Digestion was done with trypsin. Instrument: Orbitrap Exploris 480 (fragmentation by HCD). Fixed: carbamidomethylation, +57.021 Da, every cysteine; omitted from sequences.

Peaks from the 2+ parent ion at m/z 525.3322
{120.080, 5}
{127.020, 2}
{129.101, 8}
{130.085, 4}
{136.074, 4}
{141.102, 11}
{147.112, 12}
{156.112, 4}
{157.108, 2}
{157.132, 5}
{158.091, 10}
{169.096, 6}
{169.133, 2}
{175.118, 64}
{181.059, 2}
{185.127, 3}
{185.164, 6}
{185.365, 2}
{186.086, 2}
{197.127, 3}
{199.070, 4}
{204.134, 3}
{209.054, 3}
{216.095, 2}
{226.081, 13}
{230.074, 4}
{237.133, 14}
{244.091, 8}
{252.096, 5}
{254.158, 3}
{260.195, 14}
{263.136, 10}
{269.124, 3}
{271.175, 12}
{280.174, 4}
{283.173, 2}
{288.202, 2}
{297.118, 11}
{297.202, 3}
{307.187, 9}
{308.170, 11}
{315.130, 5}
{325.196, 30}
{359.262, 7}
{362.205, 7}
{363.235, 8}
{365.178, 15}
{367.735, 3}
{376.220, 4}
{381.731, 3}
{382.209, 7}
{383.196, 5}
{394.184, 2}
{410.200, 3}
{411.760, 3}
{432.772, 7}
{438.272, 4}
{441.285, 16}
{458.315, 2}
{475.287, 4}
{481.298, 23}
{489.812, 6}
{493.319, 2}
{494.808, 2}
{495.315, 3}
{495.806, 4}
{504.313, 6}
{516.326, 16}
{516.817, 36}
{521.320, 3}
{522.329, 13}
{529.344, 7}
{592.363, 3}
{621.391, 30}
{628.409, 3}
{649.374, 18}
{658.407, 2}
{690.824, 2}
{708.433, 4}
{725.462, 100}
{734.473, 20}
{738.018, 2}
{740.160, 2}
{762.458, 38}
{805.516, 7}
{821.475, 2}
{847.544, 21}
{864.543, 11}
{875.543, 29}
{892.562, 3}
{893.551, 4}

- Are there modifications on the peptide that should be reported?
  No modifications to list.

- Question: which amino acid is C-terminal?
  Arginine, R.

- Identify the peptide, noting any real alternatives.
  * APRPVAGLLR | firm

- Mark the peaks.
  {"a2+": 141.10, "y1-H2O+": 157.11, "y1-NH3+": 158.09, "b2+": 169.10, "internal PV-CO": 169.13, "y1+": 175.12, "internal PV": 197.13, "internal PR": 254.16, "y2-NH3+": 271.18, "y2+": 288.20, "a3+": 297.20, "b3-H2O+": 307.19, "b3-NH3+": 308.17, "b3+": 325.20, "y7++": 363.24, "b8++": 381.73, "y8-NH3++": 432.77, "b9++": 438.27, "y8++": 441.29, "y9-NH3++": 481.30, "y9++": 489.81, "a5+": 493.32, "p-H2O++": 516.33, "p-NH3++": 516.82, "b5+": 521.32, "y5+": 529.34, "y6+": 628.41, "b7+": 649.37, "y7-NH3+": 708.43, "y7+": 725.46, "b8+": 762.46, "a9+": 847.54, "y8-NH3+": 864.54, "b9+": 875.54}